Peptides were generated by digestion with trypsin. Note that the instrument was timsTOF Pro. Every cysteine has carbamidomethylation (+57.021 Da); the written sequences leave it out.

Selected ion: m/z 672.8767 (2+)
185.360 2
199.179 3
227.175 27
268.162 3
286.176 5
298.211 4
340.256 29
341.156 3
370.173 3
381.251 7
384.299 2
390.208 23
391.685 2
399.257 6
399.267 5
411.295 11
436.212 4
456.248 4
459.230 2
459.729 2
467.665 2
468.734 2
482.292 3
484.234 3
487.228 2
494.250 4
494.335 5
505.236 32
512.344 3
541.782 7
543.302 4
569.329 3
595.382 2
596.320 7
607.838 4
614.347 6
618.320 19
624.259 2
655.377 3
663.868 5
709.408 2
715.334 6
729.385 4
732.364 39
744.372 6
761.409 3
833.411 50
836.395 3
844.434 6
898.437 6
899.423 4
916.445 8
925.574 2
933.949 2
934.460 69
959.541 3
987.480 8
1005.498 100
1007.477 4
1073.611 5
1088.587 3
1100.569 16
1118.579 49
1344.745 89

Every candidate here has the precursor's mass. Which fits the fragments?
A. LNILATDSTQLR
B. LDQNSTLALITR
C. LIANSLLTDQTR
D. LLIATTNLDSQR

Final answer: D, LLIATTNLDSQR.

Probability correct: 0.99
Peak annotations:
199.18  a2
227.18  b2
286.18  internal-IAT
298.21  internal-LIA
340.26  b3
390.21  y3
399.26  internal-LIAT
411.30  b4
487.23  y4-H2O
494.25  y9-H2O^2
494.34  b5-H2O
505.24  y4
512.34  b5
595.38  b6-H2O
618.32  y5
663.87  p-H2O^2
715.33  y6-NH3
732.36  y6
833.41  y7
916.45  y8-H2O
934.46  y8
987.48  y9-H2O
1005.50  y9
1100.57  y10-H2O
1118.58  y10
1344.75  p